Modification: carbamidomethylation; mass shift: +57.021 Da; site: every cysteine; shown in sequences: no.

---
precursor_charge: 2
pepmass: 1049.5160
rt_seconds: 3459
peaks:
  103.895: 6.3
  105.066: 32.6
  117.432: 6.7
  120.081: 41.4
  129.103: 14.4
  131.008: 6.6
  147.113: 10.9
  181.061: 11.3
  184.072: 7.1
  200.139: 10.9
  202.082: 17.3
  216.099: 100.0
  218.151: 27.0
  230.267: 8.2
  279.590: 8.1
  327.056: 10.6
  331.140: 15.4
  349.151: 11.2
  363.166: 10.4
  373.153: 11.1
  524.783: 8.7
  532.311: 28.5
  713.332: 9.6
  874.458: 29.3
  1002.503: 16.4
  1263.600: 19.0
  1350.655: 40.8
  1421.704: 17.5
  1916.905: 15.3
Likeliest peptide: SQFNSLASNFQDNINSLAK
Posterior probability: 99%
PTMs: none | Monoisotopic mass: 2097.0127 Da | Bond coverage: 8 of 18 | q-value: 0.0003 | Neutral mass: 2097.017 Da | Order not shown by the fragments: S1-Q2, N4-L6, S8-Q11, D12-I14, N15-L17
Identified fragments: b2 = 216.099, immonium F = 120.081, y12 = 1350.655, y8 = 874.458, y5 = 532.311, y2 = 218.151, y13 = 1421.704, internal NS = 202.082, internal FNS-H2O = 331.140, y1-H2O = 129.103, internal FNS = 349.151, y1 = 147.113, y2-H2O = 200.139, b3 = 363.166, internal NS-H2O = 184.072

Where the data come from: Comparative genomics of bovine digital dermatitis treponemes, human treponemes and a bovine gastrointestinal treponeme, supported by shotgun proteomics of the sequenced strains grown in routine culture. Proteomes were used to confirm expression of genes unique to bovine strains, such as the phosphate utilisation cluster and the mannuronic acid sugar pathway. Recorded for this sample: organism: Treponema pedis; material: cell pellet. Digestion protease: trypsin. The data come from Q Exactive.